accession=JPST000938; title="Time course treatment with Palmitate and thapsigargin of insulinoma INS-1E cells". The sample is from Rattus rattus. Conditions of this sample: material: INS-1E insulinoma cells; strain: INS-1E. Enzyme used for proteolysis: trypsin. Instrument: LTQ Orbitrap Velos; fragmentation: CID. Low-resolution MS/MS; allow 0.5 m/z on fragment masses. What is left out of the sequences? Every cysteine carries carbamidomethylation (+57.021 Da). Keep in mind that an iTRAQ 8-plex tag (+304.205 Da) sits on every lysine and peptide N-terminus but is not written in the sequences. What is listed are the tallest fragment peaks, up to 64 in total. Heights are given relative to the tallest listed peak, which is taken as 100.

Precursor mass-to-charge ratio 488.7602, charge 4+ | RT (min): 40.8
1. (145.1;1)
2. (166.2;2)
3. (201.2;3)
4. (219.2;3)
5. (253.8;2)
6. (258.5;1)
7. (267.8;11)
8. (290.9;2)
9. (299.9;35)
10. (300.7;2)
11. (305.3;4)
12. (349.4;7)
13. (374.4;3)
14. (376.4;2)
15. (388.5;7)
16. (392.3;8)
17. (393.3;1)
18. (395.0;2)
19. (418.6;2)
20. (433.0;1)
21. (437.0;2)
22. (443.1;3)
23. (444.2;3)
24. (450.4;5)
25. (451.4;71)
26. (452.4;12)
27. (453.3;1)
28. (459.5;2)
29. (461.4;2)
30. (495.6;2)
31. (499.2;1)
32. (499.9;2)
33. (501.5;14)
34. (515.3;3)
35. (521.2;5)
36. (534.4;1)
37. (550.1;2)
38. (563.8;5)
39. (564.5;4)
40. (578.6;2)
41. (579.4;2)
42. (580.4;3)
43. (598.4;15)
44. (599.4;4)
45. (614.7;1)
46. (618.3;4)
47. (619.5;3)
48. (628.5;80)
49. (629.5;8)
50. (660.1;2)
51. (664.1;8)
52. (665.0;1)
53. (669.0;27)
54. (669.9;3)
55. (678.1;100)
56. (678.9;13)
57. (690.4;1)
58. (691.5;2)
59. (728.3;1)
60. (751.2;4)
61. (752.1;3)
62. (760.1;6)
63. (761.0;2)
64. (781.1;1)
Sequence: SPEEHLEEVM[Oxidation]K (prob. 99%)
Modified residues: oxidation on M10
Calculated monoisotopic mass: 1951.0182 Da
Intensity explained: 67%
Bond coverage: 5 of 10
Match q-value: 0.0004
Precursor neutral mass: 1951.012 Da
Stretches of unproven order: P2-E3, E4-E8
Fragment assignments: b9++ at 678.1, b8++ at 628.5, y1+ at 451.4, y2++ at 299.9, b9-H2O++ at 669.0, y2+ at 598.4, y1+ isotope at 452.4, b1+ at 392.3, b3+ at 618.3, y2+ isotope at 599.4, y2-H2O+ at 580.4, b1+ isotope at 393.3